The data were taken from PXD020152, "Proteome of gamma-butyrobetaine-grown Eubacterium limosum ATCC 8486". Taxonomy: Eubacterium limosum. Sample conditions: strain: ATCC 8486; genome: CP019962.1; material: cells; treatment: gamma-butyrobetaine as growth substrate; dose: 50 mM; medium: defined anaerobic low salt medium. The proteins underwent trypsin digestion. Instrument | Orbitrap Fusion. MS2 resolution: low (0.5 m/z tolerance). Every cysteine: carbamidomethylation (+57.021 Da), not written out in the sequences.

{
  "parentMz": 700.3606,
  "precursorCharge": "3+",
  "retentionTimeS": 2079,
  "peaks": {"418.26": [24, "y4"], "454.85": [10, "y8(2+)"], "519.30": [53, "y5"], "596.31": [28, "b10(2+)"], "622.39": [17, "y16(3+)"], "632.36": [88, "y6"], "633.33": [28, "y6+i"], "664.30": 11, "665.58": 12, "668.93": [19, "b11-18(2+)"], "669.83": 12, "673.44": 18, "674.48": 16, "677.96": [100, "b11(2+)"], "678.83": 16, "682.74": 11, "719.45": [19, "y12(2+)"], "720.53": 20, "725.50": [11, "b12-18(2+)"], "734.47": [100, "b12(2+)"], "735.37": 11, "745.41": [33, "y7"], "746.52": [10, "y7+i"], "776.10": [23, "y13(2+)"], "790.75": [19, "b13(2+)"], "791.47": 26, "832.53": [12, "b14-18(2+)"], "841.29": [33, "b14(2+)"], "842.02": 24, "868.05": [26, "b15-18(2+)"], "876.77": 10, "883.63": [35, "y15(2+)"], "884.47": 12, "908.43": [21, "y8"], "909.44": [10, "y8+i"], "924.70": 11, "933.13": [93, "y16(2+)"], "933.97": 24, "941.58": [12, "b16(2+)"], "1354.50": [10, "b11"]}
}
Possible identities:
#1 SFVSQIRDEEYIITAEAK (0.50)
#2 SFVSQIRDEEYILTAEAK (0.50)